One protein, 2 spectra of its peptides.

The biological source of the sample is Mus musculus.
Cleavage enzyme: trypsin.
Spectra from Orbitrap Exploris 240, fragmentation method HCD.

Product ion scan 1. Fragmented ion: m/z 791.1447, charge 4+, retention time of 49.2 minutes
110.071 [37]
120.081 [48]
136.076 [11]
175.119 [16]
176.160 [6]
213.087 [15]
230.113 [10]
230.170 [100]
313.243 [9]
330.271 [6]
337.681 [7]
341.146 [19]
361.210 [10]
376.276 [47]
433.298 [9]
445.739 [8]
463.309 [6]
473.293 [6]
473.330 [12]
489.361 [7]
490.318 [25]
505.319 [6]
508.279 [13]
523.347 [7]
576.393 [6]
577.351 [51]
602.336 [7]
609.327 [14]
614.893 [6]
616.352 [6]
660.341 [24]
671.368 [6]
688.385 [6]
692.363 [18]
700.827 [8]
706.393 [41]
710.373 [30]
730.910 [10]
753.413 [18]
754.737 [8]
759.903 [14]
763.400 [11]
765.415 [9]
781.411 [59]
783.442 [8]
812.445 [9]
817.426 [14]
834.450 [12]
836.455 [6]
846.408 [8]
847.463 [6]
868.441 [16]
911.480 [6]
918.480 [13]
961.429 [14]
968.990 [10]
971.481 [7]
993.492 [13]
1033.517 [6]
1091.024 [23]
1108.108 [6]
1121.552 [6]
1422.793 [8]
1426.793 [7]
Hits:
* (tmt)-MFTTAPDQVDK(tmt)EDEDFQESNK(tmt) - almost certain
Peak labels: immonium F = 120.081, internal-PD = 213.087, tag ion = 230.170, internal-PDQ = 341.146, b1+ = 361.210, y1+ = 376.276, y2-NH3+ = 473.293, y2+ = 490.318, b2+ = 508.279, y3+ = 577.351, internal-DK(tmt)E = 602.336, b3+ = 609.327, y4-H2O+ = 688.385, b4-H2O+ = 692.363, y4+ = 706.393, b4+ = 710.373, a5+ = 753.413, b5-H2O+ = 763.400, b5+ = 781.411, y5-NH3+ = 817.426, y5+ = 834.450, b12++ = 911.480, b13++ = 968.990, y12++ = 971.481, b7+ = 993.492, b14++ = 1033.517, b15++ = 1091.024, b8+ = 1121.552

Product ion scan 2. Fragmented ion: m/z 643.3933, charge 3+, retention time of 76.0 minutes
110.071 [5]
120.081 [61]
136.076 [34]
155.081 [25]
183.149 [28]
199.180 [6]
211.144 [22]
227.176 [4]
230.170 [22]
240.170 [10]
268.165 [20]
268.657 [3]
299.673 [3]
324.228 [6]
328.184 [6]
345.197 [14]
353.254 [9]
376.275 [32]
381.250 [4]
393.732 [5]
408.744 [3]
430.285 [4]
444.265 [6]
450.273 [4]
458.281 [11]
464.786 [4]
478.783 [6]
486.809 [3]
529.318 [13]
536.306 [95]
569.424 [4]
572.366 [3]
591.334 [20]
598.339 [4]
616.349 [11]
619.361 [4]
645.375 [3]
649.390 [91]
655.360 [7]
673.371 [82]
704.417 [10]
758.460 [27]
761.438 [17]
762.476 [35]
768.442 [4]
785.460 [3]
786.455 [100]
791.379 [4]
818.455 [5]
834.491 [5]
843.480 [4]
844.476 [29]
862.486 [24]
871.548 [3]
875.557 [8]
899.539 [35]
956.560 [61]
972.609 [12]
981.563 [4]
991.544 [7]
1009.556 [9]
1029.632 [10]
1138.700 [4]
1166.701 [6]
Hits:
* (tmt)-DIASGLIGPLILC(cam)K(tmt) - almost certain
Peak labels: internal-GP = 155.081, internal-PL-CO = 183.149, internal-LI-CO = 199.180, internal-PL = 211.144, internal-LI = 227.176, tag ion = 230.170, internal-IGP = 268.165, y2++ = 268.657, internal-PLI = 324.228, b1+ = 345.197, y1+ = 376.275, internal-LIGP = 381.250, a2+ = 430.285, b2+ = 458.281, y6++ = 486.809, b3+ = 529.318, y2+ = 536.306, b4-H2O+ = 598.339, b4+ = 616.349, a5+ = 645.375, y3+ = 649.390, b5-H2O+ = 655.360, b5+ = 673.371, a6+ = 758.460, y4+ = 762.476, b6-H2O+ = 768.442, b6+ = 786.455, a7+ = 871.548, y5+ = 875.557, b7+ = 899.539, b8+ = 956.560, y6+ = 972.609, y7+ = 1029.632, a10+ = 1138.700, b10+ = 1166.701

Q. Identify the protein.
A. Ceruloplasmin (Cp, Q61147).

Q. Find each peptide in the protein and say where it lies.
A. DIASGLIGPLILCK (187-200), MFTTAPDQVDKEDEDFQESNK (594-614).

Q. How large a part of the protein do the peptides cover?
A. Out of 1061 residues, 35; that is 3%.